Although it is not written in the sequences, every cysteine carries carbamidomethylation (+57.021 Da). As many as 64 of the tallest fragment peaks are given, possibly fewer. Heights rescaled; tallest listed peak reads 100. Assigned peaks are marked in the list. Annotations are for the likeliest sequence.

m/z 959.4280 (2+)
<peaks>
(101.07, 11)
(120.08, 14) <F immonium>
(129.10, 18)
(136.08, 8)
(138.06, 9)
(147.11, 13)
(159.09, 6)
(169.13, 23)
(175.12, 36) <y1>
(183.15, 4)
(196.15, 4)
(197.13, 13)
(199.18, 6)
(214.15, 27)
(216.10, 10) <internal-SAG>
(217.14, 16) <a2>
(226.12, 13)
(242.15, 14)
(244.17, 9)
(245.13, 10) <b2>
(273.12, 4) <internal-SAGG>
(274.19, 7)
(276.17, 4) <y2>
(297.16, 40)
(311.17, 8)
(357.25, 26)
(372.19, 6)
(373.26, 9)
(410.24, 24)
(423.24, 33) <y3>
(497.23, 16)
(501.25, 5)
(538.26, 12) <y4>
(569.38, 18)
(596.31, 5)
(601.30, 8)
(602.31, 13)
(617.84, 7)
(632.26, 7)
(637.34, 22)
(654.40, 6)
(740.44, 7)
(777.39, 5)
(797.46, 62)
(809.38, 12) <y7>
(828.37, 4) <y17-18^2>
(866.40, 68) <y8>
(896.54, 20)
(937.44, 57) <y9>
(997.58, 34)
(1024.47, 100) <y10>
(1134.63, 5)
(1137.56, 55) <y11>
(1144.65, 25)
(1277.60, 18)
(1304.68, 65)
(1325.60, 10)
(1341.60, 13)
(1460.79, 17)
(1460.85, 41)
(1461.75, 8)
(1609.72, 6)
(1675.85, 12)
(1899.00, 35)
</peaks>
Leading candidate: LMGSGMGM[Oxidation]LSAGGDVDFTR [weak]; alternatively LMGSGM[Oxidation]GMLSAGGDVDFTR [weak]
Taxon: Trypanosoma brucei

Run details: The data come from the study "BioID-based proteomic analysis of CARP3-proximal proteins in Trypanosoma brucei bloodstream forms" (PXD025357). The sample was taken from Trypanosoma brucei. Recorded for this sample: material: cells; time: bloodstream form. The protease here was trypsin. The instrument used was Q Exactive. Multiply charged fragments may be listed at their singly charged m/z, since the data were charge-deconvoluted.